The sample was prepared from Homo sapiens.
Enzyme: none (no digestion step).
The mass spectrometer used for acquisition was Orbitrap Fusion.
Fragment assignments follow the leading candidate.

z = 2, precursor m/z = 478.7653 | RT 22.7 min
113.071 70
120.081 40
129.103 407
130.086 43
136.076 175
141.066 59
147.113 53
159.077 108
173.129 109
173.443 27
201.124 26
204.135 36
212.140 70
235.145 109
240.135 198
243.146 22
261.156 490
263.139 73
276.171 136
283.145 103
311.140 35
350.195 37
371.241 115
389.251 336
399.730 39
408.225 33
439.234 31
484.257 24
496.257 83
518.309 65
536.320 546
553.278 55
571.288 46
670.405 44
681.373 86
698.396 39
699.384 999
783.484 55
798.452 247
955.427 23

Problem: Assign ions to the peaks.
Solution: 120.081: immonium F; 129.103: y1-18; 130.086: y1-17; 136.076: immonium Y; 141.066: b2-18; 147.113: y1; 159.077: b2; 173.129: int TV-28; 201.124: int TV; 204.135: y2; 235.145: int VY-28; 240.135: b3-18; 243.146: y3-18; 261.156: y3; 263.139: int VY; 276.171: int FK; 283.145: int YF-28; 311.140: int YF; 350.195: y6^2; 371.241: y4-18; 389.251: y4; 399.730: y7^2; 439.234: int YFK; 496.257: int YFKG; 536.320: y5; 699.384: y6; 798.452: y7

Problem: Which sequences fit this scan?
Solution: {"GTVYFKGGK": "99%"}